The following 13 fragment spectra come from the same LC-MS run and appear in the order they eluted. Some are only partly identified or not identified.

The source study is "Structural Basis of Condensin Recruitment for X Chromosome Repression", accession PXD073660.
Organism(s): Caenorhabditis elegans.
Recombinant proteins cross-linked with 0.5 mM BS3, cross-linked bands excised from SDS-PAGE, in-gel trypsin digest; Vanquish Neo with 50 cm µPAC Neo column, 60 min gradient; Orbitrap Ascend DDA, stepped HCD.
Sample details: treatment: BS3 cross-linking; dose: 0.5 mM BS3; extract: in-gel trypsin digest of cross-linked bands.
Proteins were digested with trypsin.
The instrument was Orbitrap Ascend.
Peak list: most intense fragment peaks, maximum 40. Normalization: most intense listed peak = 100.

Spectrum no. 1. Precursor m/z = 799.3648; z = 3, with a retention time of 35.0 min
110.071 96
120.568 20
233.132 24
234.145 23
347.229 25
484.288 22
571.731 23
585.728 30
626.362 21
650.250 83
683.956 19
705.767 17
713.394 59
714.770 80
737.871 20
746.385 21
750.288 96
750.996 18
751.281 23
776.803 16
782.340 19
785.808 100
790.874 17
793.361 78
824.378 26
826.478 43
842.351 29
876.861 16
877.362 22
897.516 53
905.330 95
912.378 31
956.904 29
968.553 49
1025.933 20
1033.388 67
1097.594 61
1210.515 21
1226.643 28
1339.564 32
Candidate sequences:
1. [+26.0157]-M[+15.9949]EESRDDQHEEAALSAAHLSK (moderate, 80%)
Annotation:
110.071	immonium H
234.145	y2
347.229	y3
484.288	y4
585.728	b9(2+)
626.362	y6
650.250	b10(2+)
705.767	b11-H2O(2+)
713.394	y7
714.770	b11(2+)
737.871	y14-NH3(2+)
746.385	y14(2+)
750.288	b12(2+)
776.803	b13-H2O(2+)
785.808	b13(2+)
793.361	parent-H2O(3+)
826.478	y8
842.351	b14(2+)
876.861	b15-H2O(2+)
877.362	b15-H2O(2+) 13C
897.516	y9
905.330	b7
912.378	b16-H2O(2+)
956.904	b17(2+)
968.553	y10
1033.388	b8
1097.594	y11
1226.643	y12

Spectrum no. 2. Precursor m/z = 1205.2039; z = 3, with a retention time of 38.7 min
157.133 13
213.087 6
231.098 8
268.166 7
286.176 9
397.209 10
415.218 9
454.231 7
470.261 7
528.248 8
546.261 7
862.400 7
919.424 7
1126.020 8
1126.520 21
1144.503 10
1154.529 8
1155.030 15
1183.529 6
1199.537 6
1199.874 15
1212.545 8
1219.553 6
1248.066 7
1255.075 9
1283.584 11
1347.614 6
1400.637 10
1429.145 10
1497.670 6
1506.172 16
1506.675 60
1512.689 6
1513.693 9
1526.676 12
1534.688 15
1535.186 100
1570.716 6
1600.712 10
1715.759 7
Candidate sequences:
1. ALTEMPD[+57.0215]YQAADERPNNQPTTSTYGTANTENR (very low, 30%)
Annotation:
157.133	a2
268.166	b3-H2O
286.176	b3
397.209	b4-H2O
415.218	b4
528.248	b5-H2O
546.261	b5
862.400	y8
1126.020	y20(2+)
1126.520	y10
1183.529	y21(2+)
1199.537	parent-NH3(3+)
1199.874	parent-NH3(3+) 13C
1512.689	y14
1513.693	y14 13C
1534.688	y27(2+)

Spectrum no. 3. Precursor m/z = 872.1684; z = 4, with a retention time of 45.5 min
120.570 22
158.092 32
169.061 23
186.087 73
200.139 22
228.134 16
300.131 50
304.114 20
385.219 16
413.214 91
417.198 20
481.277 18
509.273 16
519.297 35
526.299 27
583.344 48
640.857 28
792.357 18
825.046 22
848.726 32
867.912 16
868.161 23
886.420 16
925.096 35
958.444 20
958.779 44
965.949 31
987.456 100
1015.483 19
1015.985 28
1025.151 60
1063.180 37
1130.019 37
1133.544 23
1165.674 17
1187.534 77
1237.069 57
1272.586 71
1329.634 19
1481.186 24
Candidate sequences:
1. NANLISTDIAVDNDVNM[+31.9898]EEDDKPGPSRPATVR (very low, 35%)
Annotation:
158.092	a2
169.061	b2-NH3
186.087	b2
200.139	int. NL-CO
228.134	int. NL
300.131	b3
304.114	int. STD
385.219	y7-NH3(2+)
413.214	b4
417.198	int. ISTD
509.273	b5-NH3
519.297	y10(2+)
526.299	b5
583.344	y11(2+)
640.857	y12(2+)
825.046	y22(3+)
848.726	y23(3+)
867.912	parent-NH3(4+)
868.161	parent-NH3(4+) 13C
886.420	y24(3+)
958.444	y26(3+)
958.779	y26(3+) 13C
965.949	y17(2+)
987.456	y27(3+)
1015.483	y18(2+)
1015.985	y18(2+) 13C
1025.151	y28(3+)
1130.019	y20(2+)
1165.674	y11
1187.534	y21(2+)
1237.069	y22(2+)
1272.586	y23(2+)

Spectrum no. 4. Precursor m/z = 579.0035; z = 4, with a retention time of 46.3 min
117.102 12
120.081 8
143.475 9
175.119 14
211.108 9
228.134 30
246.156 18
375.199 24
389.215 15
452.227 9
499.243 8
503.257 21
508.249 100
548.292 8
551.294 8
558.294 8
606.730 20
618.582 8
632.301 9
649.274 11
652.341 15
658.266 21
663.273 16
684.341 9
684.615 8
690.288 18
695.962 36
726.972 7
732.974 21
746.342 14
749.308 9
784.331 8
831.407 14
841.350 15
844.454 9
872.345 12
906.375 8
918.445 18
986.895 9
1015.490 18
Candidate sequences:
1. VQLTQMDDDQLLENEQEAR plus a calcium ion in place of two protons (+37.947 Da), site not determined (high, 90%)
Annotation:
175.119	y1
211.108	b2-NH3
228.134	b2
246.156	y2
375.199	y3
503.257	y4
632.301	y5
684.341	b6-NH3
746.342	y6
749.308	y12(2+)
872.345	y14(2+)
986.895	y16(2+)

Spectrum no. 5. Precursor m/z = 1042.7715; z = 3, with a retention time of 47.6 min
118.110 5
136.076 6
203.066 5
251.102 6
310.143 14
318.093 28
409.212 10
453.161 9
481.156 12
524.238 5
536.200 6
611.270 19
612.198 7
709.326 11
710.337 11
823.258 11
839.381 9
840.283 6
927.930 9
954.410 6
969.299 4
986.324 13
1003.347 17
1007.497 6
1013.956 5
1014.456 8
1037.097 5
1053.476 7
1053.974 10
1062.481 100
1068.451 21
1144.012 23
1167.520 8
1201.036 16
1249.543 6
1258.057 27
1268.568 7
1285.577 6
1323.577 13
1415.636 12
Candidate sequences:
1. SDDYMNNYPGDRPADFTVNDEVSDVM[+31.9898]K (high, 90%)
Annotation:
136.076	immonium Y
203.066	b2
310.143	y2
318.093	b3
409.212	y3
453.161	a4
481.156	b4
524.238	y4
611.270	y5
612.198	b5
710.337	y6
823.258	b7-NH3
839.381	y7
840.283	b7
927.930	y16(2+)
954.410	y8
986.324	b8-NH3
1003.347	b8
1013.956	y18(2+)
1014.456	y18(2+) 13C
1037.097	parent-NH3(3+)
1053.476	y19-H2O(2+)
1053.974	y19-NH3(2+)
1062.481	y19(2+)
1068.451	y9
1144.012	y20(2+)
1167.520	y10
1201.036	y21(2+)
1249.543	y22-NH3(2+)
1258.057	y22(2+)
1268.568	y11
1323.577	y23(2+)
1415.636	y12

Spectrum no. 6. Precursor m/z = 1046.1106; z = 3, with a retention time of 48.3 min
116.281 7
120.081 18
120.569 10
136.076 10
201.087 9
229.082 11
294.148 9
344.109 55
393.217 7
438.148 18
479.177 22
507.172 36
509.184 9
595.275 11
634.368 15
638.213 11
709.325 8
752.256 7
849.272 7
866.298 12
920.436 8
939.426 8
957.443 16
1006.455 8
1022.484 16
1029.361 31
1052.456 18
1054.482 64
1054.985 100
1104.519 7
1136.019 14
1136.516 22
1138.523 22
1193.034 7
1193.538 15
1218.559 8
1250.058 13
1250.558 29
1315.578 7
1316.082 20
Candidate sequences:
1. [+26.0157]-SDDYMNNYPGDRPADFTVNDEVSDVM[+15.9949]K (low, 40%)
Annotation:
120.081	immonium F
136.076	immonium Y
201.087	a2
229.082	b2
294.148	y2
344.109	b3
393.217	y3
479.177	a4
507.172	b4
595.275	y5
638.213	b5
752.256	b6
849.272	b7-NH3
866.298	b7
1022.484	y19-CH4SO(2+)
1029.361	b8
1052.456	y9
1054.482	y19(2+)
1054.985	y19(2+) 13C
1136.019	y20(2+)
1136.516	y20(2+) 13C
1193.034	y21(2+)
1193.538	y21(2+) 13C
1250.058	y22(2+)
1250.558	y22(2+) 13C
1315.578	y23(2+)
1316.082	y23(2+) 13C

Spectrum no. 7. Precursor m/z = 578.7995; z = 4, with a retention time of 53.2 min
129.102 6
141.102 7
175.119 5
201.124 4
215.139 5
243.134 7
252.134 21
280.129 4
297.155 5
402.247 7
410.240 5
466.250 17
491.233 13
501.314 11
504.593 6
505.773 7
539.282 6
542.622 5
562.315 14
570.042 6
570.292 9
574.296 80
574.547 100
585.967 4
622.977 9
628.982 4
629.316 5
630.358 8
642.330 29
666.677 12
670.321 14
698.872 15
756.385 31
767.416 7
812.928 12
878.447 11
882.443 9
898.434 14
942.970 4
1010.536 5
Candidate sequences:
1. EK[+57.0215]IEMLDLC[+57.0215]LKDHEVNIR (low, 40%)
2. [+57.0215]-EKIEMLDLC[+57.0215]LKDHEVNIR (very low, 15%)
3. E[+57.0215]KIEMLDLC[+57.0215]LKDHEVNIR (very low, 15%)
Localization is not certain.
Annotation for the leading candidate:
175.119	y1
215.139	int. IE-CO
243.134	int. IE
297.155	b2-H2O
402.247	y3
410.240	b3-H2O
466.250	y11(3+)
501.314	y4
504.593	y12(3+)
505.773	y8(2+)
539.282	b4-H2O
562.315	y9(2+)
574.296	parent-H2O(4+)
574.547	parent-NH3(4+)
585.967	y14(3+)
628.982	y15(3+)
629.316	y15(3+) 13C
630.358	y5
642.330	y10(2+)
666.677	y16(3+)
670.321	b5-H2O
698.872	y11(2+)
756.385	y12(2+)
767.416	y6
812.928	y13(2+)
878.447	y14(2+)
882.443	y7
898.434	b7-H2O
942.970	y15(2+)
1010.536	y8

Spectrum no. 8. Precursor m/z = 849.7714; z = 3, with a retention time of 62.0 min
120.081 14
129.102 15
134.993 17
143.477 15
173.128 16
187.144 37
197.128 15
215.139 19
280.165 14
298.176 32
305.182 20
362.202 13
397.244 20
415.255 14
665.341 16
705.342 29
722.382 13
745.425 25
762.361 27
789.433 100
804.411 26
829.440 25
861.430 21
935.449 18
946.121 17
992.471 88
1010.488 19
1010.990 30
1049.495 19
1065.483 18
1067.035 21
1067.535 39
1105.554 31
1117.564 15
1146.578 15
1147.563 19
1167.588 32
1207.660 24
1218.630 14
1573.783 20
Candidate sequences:
1. ITTVLNM[+15.9949]K[+57.0215]PEEILGMVEEAAGTK (moderate, 65%)
Annotation:
129.102	y1-H2O
187.144	a2
197.128	b2-H2O
215.139	b2
298.176	b3-H2O
305.182	y3
397.244	b4-H2O
415.255	b4
665.341	b11(2+)
705.342	y7
804.411	y8
935.449	y9
992.471	y10
1010.488	y18(2+)
1010.990	y18(2+) 13C
1067.035	y19(2+)
1067.535	y19(2+) 13C
1105.554	y11
1218.630	y12
1573.783	y15

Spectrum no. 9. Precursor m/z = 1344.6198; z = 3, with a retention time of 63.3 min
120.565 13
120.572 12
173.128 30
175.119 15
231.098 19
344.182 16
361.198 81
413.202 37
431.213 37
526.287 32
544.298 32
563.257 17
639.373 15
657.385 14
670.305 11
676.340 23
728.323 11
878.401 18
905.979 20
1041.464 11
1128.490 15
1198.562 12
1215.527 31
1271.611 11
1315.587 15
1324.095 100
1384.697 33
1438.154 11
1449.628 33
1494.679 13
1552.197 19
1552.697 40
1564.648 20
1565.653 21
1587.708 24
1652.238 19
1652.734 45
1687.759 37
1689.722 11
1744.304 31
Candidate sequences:
1. SITEIIAEADNNIPSEQIDK[+58.0055]DIDSFSSYSDISDWR (moderate, 65%)
Annotation:
173.128	a2
175.119	y1
231.098	int. TE
344.182	int. ITE
361.198	y2
413.202	b4-H2O
431.213	b4
526.287	b5-H2O
544.298	b5
563.257	y4
639.373	b6-H2O
657.385	b6
670.305	int. PSEQID
676.340	y5
878.401	y7
1041.464	y8
1128.490	y9
1215.527	y10
1271.611	b12
1315.587	y22-H2O(2+)
1384.697	b13
1438.154	y24(2+)
1449.628	y12
1564.648	y13
1565.653	y13 13C
1652.734	y28(2+)

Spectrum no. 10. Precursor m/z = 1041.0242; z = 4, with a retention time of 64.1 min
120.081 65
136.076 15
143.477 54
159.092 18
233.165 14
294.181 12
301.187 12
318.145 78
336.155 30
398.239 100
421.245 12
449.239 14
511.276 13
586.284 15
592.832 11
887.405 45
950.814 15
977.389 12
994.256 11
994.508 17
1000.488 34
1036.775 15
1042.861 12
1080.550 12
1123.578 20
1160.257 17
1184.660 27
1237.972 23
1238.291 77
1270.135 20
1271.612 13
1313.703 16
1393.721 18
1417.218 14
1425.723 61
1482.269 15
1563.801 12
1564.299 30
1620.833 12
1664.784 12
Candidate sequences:
1. STFLSEQQLYLPTLGIENKPHVAFEM[+15.9949]GLLGNSGMFFK as its M+1 isotope (very low, 35%)
2. STFLSEQ[+0.9840]QLYLPTLGIENKPHVAFEM[+15.9949]GLLGNSGMFFK (very low, 25%)
3. STFLSEQQ[+0.9840]LYLPTLGIENKPHVAFEM[+15.9949]GLLGNSGMFFK (very low, 25%)
Annotation for the leading candidate:
120.081	immonium F
136.076	immonium Y
294.181	y2
318.145	b3-H2O
336.155	b3
398.239	int. LLGN
421.245	a4
449.239	b4
887.405	y8
950.814	y26(3+)
1000.488	y9
1042.861	y28(3+)
1080.550	y29(3+)
1237.972	y33(3+)
1270.135	y23(2+)
1393.721	y26-CH4SO(2+)
1417.218	y26-NH3(2+)
1425.723	y26(2+)
1482.269	y27(2+)
1563.801	y28(2+)
1564.299	y28(2+) 13C
1664.784	y15

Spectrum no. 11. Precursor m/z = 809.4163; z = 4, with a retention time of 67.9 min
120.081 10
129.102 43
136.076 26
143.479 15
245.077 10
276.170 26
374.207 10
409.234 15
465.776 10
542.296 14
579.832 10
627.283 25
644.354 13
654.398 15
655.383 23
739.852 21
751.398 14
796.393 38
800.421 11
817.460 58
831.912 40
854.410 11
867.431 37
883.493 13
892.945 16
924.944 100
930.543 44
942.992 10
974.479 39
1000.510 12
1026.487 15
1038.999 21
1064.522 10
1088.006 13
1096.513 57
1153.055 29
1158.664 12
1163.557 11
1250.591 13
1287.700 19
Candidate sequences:
1. FKPAPLYILDEVDAALDLSHTANIGM[+31.9898]M[+15.9949]IK (high, 85%)
Annotation:
120.081	immonium F
129.102	y1-H2O
136.076	immonium Y
245.077	int. DE
276.170	b2
374.207	int. PLY
409.234	b7(2+)
465.776	b8(2+)
542.296	int. PAPLY
579.832	b10(2+)
627.283	y5
644.354	b11(2+)
654.398	b6
655.383	int. PAPLYI
739.852	y13(2+)
751.398	b13(2+)
796.393	y14(2+)
817.460	b7
831.912	y15(2+)
854.410	y7
867.431	y16(2+)
892.945	y17-CH4SO(2+)
924.944	y17(2+)
930.543	b8
974.479	y18(2+)
1026.487	y9
1038.999	y19(2+)
1088.006	y20-NH3(2+)
1096.513	y20(2+)
1153.055	y21(2+)
1158.664	b10
1163.557	y10
1250.591	y11
1287.700	b11

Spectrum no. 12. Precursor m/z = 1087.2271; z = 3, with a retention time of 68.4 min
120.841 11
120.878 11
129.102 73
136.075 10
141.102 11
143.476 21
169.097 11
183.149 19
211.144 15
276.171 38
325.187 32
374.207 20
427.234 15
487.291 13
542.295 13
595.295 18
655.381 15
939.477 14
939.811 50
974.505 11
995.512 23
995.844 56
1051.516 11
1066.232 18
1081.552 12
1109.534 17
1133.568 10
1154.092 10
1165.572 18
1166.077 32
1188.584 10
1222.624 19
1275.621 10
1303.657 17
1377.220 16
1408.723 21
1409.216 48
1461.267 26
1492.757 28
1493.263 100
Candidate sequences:
1. FKPAPLYILDEVDAALDLSH[+57.0215]TANIGM[+15.9949]MIK (very low, 20%)
2. FKPAPLYILDEVDAALDLSH[+57.0215]TANIGMM[+15.9949]IK (very low, 20%)
Localization is not certain.
Annotation for the leading candidate:
129.102	y1-H2O
136.075	immonium Y
276.171	b2
374.207	y3-NH3
427.234	b4-NH3
487.291	int. PLYI
542.295	int. PAPLY
595.295	y5
655.381	int. PAPLYI
995.512	y27(3+)
995.844	y27(3+) 13C
1051.516	y19(2+)
1081.552	parent-NH3(3+)
1133.568	y21-CH4SO(2+)
1165.572	y21(2+)
1166.077	y21(2+) 13C
1188.584	y10
1275.621	y11
1303.657	y23(2+)
1408.723	y25(2+)
1409.216	y25(2+) 13C
1492.757	y27(2+)

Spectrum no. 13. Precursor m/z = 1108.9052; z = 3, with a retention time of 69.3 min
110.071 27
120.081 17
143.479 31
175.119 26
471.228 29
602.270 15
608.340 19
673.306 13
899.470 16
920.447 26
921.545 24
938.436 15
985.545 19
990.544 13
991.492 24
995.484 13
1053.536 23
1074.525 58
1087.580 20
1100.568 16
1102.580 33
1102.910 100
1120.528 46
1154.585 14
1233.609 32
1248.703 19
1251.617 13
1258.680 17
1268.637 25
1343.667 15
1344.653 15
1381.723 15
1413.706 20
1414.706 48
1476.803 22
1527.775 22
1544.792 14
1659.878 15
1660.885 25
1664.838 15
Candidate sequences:
1. M[+15.9949]GETVRPSSIVS[+27.9949]FLLHIANENNLQIVQDR (very low, 30%)
Annotation:
110.071	immonium H
120.081	immonium F
175.119	y1
673.306	b6-NH3
985.545	y8
1074.525	b10
1102.910	parent-H2O(3+)
1413.706	y12